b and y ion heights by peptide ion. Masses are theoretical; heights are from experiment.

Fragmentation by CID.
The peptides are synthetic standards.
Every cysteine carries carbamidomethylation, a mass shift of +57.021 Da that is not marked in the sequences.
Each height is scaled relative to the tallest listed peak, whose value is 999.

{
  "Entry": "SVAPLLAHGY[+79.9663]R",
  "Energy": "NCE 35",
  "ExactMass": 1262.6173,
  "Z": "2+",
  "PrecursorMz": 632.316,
  "mz_array": [187.108,258.145,395.235,398.679,418.149,455.221,468.282,475.170,503.747,539.266,581.366,588.800,612.229,652.403,683.266,789.462,796.350,846.483,909.434,1006.487,1077.524,1089.513],
  "intensity_array": [10,20,30,30,20,30,20,110,999,609,30,20,180,10,200,50,110,20,30,150,40,10],
  "assignment": ["b2","b3","b8^2+","y6^2+","y2","y7^2+","b5","y3","y8^2+","y9^2+","b6","y10^2+","y4","b7","y5","b8","y6","b9","y7","y8","y9","b10"]
}

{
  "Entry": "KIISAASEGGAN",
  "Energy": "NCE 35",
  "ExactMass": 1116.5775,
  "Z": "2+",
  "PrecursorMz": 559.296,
  "mz_array": [204.098,242.186,261.119,318.141,336.208,355.270,429.240,442.302,447.183,457.751,493.269,513.340,534.215,584.377,605.253,671.409,676.290,763.322,800.451,857.473,876.406,914.494,985.531,989.490],
  "intensity_array": [40,70,20,130,30,829,90,200,300,30,300,769,969,959,569,320,190,989,390,120,200,130,999,20],
  "assignment": ["y2","b2","y3","y4","b7^2+","b3","b9^2+","b4","y5","b10^2+","b11^2+","b5","y6","b6","y7","b7","y8","y9","b8","b9","y10","b10","b11","y11"]
}

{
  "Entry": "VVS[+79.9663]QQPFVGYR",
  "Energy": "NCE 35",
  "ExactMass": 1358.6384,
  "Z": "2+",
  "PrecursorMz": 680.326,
  "mz_array": [199.144,338.182,366.142,395.204,494.272,581.258,622.260,641.341,738.393,866.452,965.449,994.510,1022.471,1161.509,1185.534],
  "intensity_array": [20,40,30,470,120,40,380,40,999,180,60,40,10,90,20],
  "assignment": ["b2","y2","b3","y3","y4","y9^2+","b5","y5","y6","y7","b8","y8","b9","y9","b10"]
}

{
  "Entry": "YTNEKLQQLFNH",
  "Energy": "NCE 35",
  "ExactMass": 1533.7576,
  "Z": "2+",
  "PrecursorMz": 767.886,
  "mz_array": [265.118,270.120,379.161,393.698,417.188,508.204,514.288,530.272,633.330,636.299,658.331,686.354,690.351,749.383,786.389,877.441,899.473,1005.500,1027.568,1118.584,1156.611,1265.652,1270.654,1379.695],
  "intensity_array": [16,159,48,32,285,270,32,571,48,951,301,396,95,824,301,301,999,349,650,698,174,507,95,523],
  "assignment": ["b2","y2","b3","y6^2+","y3","b4","y8^2+","y4","b10^2+","b5","y5","y11^2+","b11^2+","b6","y6","b7","y7","b8","y8","b9","y9","b10","y10","b11"]
}

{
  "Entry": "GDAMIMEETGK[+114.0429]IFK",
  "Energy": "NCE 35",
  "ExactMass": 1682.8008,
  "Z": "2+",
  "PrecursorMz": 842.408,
  "mz_array": [244.093,294.181,375.133,407.265,468.761,488.217,533.282,598.803,619.258,639.279,649.403,655.345,695.821,706.425,720.865,748.300,756.383,769.355,807.472,813.897,877.343,936.515,978.391,1035.412,1065.557,1196.598,1277.550,1309.682,1390.634,1537.703],
  "intensity_array": [40,140,130,190,50,230,40,80,140,70,230,100,40,460,170,200,220,60,490,350,130,450,170,110,659,999,200,270,170,210],
  "assignment": ["b3","y2","b4","y3","y7^2+","b5","y8^2+","y9^2+","b6","b11^2+","y4","y10^2+","b12^2+","y5","y11^2+","b7","y12^2+","b13^2+","y6","y13^2+","b8","y7","b9","b10","y8","y9","b11","y10","b12","b13"]
}

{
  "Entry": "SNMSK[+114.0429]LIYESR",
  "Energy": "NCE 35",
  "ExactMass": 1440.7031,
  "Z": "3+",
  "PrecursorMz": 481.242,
  "mz_array": [175.119,202.082,262.151,277.632,333.123,334.174,388.192,391.194,420.155,444.734,511.785,526.266,554.257,555.301,590.787,620.821,634.303,662.293,667.341,677.843,775.377,780.425,888.461],
  "intensity_array": [10,70,80,180,50,130,100,300,40,659,70,100,999,450,60,210,10,30,130,20,190,50,60],
  "assignment": ["y1","b2","y2","y4^2+","b3","y5^2+","b6^2+","y3","b4","b7^2+","y7^2+","b8^2+","y4","y8^2+","b9^2+","y9^2+","b10^2+","b5","y5","y10^2+","b6","y6","b7"]
}

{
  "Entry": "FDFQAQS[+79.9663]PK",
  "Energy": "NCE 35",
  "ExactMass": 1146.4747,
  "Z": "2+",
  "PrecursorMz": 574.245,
  "mz_array": [244.166,263.103,410.171,411.164,443.197,500.710,538.230,539.223,609.267,610.260,737.325,738.318,885.387,904.324,1000.414,1001.376],
  "intensity_array": [120,400,260,789,909,50,250,310,240,999,330,240,849,10,130,30],
  "assignment": ["y2","b2","b3","y3","y7^2+","y8^2+","b4","y4","b5","y5","b6","y6","y7","b7","y8","b8"]
}

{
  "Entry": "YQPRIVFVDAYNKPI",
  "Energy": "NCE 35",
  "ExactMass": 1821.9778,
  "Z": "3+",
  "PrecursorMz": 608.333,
  "mz_array": [229.155,292.129,353.200,357.250,379.221,410.714,452.756,460.248,471.293,502.290,533.782,559.803,583.316,595.322,634.356,658.367,676.854,705.393,717.909,733.875,757.436,766.435,797.922,820.420,846.449,904.504,919.488,1003.572,1066.557,1118.599],
  "intensity_array": [120,120,20,30,40,20,60,30,80,100,50,90,10,140,200,20,90,100,20,40,150,999,579,200,50,60,40,50,20,10],
  "assignment": ["y2","b2","y6^2+","y3","b6^2+","y7^2+","b7^2+","y8^2+","y4","b8^2+","y9^2+","b9^2+","y10^2+","b10^2+","y5","b5","b11^2+","y6","y12^2+","b12^2+","b6","y13^2+","b13^2+","y7","b14^2+","b7","y8","b8","y9","b9"]
}

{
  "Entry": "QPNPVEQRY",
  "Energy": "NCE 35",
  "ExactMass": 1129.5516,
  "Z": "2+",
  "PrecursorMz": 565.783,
  "mz_array": [182.081,226.119,298.145,338.182,340.162,396.206,453.227,466.241,475.246,501.754,595.283,665.325,694.352,791.405,905.448],
  "intensity_array": [50,20,10,300,10,290,430,989,40,40,999,40,60,539,60],
  "assignment": ["y1","b2","y4^2+","y2","b3","y6^2+","y7^2+","y3","b8^2+","y8^2+","y4","b6","y5","y6","y7"]
}

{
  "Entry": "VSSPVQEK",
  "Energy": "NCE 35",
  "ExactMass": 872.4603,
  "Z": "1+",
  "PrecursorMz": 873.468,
  "mz_array": [371.193,404.214,470.261,503.282,598.320,600.335,687.367,727.362,774.399],
  "intensity_array": [10,120,30,60,60,999,480,130,100],
  "assignment": ["b4","y3","b5","y4","b6","y5","y6","b7","y7"]
}

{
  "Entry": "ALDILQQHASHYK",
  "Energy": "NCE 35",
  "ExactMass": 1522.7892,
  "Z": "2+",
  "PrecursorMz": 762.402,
  "mz_array": [300.155,310.176,413.239,435.714,447.235,495.772,499.744,526.324,534.267,539.288,556.286,605.304,607.817,612.828,654.382,670.341,689.349,726.883,742.363,782.441,870.422,919.500,990.537,998.480,1077.569,1111.564,1214.628,1224.648,1339.675,1377.691],
  "intensity_array": [280,180,310,20,160,10,60,180,460,50,240,470,370,999,140,629,599,120,649,90,470,330,529,709,280,619,330,40,70,90],
  "assignment": ["b3","y2","b4","y7^2+","y3","b9^2+","y8^2+","b5","y4","b10^2+","y9^2+","y5","b11^2+","y10^2+","b6","y11^2+","b12^2+","y12^2+","y6","b7","y7","b8","b9","y8","b10","y9","b11","y10","y11","b12"]
}

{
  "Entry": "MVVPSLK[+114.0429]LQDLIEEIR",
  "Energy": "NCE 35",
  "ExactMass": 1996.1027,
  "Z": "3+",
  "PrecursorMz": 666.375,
  "mz_array": [231.116,288.203,330.185,417.246,427.237,491.791,508.275,546.288,555.821,564.817,613.334,627.353,659.372,685.886,726.418,742.428,772.456,785.944,790.939,834.470,869.491,884.004,887.483,912.003,933.538,982.575,1015.542],
  "intensity_array": [130,20,120,30,10,20,10,130,10,20,40,50,70,40,30,20,40,20,30,999,20,340,50,10,90,10,10],
  "assignment": ["b2","y2","b3","y3","b4","b8^2+","y8^2+","y4","b9^2+","y9^2+","b10^2+","b6","y5","y10^2+","b12^2+","y11^2+","y6","y12^2+","b13^2+","y13^2+","b7","y14^2+","y7","b15^2+","y15^2+","b8","y8"]
}